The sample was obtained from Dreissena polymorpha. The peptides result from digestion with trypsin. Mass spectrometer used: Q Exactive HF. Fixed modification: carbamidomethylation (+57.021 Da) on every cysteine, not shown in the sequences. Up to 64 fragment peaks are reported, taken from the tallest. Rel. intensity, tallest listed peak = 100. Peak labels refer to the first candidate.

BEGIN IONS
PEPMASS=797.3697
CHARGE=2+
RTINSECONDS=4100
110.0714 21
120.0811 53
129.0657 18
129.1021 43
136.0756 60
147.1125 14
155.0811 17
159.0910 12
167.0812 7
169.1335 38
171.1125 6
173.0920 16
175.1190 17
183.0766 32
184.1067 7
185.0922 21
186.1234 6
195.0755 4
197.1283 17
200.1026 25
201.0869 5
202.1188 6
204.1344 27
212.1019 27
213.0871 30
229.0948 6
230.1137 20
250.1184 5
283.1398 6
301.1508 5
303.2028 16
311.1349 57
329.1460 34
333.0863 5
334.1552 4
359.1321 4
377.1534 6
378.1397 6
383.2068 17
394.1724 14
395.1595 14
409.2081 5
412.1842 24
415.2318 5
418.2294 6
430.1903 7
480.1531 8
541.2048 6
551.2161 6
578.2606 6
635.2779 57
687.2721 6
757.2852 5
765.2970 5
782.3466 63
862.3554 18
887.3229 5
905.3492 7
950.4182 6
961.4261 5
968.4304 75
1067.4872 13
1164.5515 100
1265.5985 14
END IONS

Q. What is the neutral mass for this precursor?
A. Take the m/z, subtract 1.00728, multiply what remains by 2, and you get 1592.725 Da.

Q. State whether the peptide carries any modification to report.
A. Nope.

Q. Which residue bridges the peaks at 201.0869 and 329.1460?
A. The difference is 128.0591, which corresponds to glutamine (Q), residue mass 128.0586.

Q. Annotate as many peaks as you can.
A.
  147.11 y1
  204.13 y2
  303.20 y3
  418.23 y4
  578.26 y5
  635.28 y6
  782.35 y7
  968.43 y8
  1164.55 y10
  1265.60 y11
  201.09 b2
  329.15 b3
  430.19 b4
  129.10 y1-H2O
  186.12 y2-H2O
  950.42 y8-H2O
  183.08 b2-H2O
  311.13 b3-H2O
  412.18 b4-H2O
  173.09 a2
  301.15 a3
  169.13 int(PV-CO)
  197.13 int(PV)
  200.10 int(AQ)
  202.12 int(QT-CO)
  212.10 int(QT-H2O)
  230.11 int(QT)
  333.09 int(GCD)
  334.16 int(WF)
  383.21 int(PVW)
  480.15 int(FGCD)
  120.08 F immonium
  159.09 W immonium

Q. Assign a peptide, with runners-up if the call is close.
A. EAQTPVWFGCDVGK
Estimated probability: 99%

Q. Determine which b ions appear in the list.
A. b2, b3 and b4.

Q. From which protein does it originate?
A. Bleomycin hydrolase (DPMN_015176, A0A9D4ND52), residues 330 to 343.